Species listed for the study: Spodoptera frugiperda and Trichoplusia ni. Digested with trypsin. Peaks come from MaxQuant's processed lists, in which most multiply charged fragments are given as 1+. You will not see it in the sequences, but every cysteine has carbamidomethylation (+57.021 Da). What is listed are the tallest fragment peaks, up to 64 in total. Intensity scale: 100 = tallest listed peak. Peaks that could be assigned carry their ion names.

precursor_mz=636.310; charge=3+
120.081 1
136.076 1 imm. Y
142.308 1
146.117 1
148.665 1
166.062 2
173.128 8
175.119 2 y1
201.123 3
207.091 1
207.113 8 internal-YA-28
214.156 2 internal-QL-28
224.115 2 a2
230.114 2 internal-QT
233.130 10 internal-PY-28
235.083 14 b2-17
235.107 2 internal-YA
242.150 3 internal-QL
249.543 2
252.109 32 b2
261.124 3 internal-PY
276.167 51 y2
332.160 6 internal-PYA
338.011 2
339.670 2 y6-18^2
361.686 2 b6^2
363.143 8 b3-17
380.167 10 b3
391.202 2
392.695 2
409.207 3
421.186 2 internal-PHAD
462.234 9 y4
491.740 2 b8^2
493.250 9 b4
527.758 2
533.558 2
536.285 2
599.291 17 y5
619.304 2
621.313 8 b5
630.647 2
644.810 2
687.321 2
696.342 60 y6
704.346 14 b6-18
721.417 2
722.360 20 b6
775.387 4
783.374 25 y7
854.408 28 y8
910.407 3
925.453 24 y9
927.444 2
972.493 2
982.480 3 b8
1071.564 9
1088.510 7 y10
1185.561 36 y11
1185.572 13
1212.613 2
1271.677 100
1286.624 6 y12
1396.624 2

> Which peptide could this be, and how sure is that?
NHQLQTPYAASPHADTR
Est. probability: 0.99

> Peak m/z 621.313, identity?
m/z 621.313 is identified as b5, representing the first 5 residues (NHQLQ), charge 1+.

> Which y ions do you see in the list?
y1, y2, y4, y5, y6, y7, y8, y9, y10, y11 and y12.

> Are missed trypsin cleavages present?
Zero missed sites.